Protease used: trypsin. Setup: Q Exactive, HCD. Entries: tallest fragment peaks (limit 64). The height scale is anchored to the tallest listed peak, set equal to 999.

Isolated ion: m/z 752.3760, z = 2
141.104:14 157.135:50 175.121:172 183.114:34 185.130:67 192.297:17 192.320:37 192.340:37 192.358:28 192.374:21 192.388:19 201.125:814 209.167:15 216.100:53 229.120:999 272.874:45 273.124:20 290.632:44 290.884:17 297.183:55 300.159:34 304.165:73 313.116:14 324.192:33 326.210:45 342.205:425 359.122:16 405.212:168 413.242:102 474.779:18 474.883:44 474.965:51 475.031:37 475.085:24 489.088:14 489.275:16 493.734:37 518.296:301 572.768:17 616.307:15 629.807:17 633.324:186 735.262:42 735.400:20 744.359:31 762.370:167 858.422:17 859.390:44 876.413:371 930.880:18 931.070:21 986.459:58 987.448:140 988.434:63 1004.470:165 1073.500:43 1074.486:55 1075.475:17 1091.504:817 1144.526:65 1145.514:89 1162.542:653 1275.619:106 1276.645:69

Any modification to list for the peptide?
Negative.

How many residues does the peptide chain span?
The peptide has 13 residues.

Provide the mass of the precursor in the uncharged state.
With 1.00728 as the proton mass, (m/z − 1.00728) × 2 = 1502.737 Da.

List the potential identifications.
DLLASQNEDLTER
Match probability: 99%
Alternative assignments: none in contention

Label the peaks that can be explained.
y1 +R = 175.121, y2 +E = 304.165, y3 +T = 405.212, y4 +L = 518.296, y5 +D = 633.324, y6 +E = 762.370, y7 +N = 876.413, y8 +Q = 1004.470, y9 +S = 1091.504, y10 +A = 1162.542, y11 +L = 1275.619, b2 +DL = 229.120, b3 +L = 342.205, b4 +A = 413.242, b9 = 986.459, y6-H2O = 744.359, y7-NH3 = 859.390, y8-NH3 = 987.448, y8-H2O++ = 493.734, y9-H2O = 1073.500, y9-NH3 = 1074.486, y10-H2O = 1144.526, y10-NH3 = 1145.514, y10-H2O++ = 572.768, y11-NH3++ = 629.807, b3-H2O = 324.192, a2 = 201.125, internal-LA-CO = 157.135, internal-LA = 185.130, internal-SQ = 216.100, internal-NED = 359.122

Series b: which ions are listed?
b2, b3, b4 and b9.